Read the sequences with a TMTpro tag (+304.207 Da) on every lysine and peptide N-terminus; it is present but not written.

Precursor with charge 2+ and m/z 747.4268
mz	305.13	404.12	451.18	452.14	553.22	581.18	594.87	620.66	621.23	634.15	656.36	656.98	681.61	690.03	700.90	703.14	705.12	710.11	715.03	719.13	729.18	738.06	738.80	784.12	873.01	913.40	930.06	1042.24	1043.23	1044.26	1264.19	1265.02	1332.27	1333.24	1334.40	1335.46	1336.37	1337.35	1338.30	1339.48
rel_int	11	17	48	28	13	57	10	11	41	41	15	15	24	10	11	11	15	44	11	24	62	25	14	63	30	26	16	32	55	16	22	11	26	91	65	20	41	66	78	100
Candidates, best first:
- FEEYGLK [firm, 99%]
Modified residues: only the fixed ones; Elemental formula: C58[13C]14H110N10[15N]4O19; Theoretical neutral mass: 1492.8423 Da; Precursor error: -2.2 ppm; Intensity explained: 35%; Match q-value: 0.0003; Observed mass: 1492.839 Da; Order taken from the database: none
Peak annotations: y1 = 451.18 | y3 = 621.23 | y4 = 784.12 | y5 = 913.40 | y6 = 1042.24 | b2 = 581.18 | b3 = 710.11 | b4 = 873.01 | b5 = 930.06 | b6 = 1043.23 | a2 = 553.22 | prec-H2O²⁺ = 738.06 | b6+i = 1044.26

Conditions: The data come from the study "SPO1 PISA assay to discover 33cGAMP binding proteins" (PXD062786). Sample from Bacillus phage SPO1. Sample details: material: phage-infected cell lysate; extract: soluble protein after heat treatment (PISA); multiplexed conditions: buffer control, 3′3′-cGAMP 200 µM, 3′3′-cGG 200 µM; heat gradient 48–58 °C. Proteolysis: trypsin. These are CID spectra acquired on Orbitrap Eclipse. Low-resolution MS/MS; allow 0.5 m/z on fragment masses.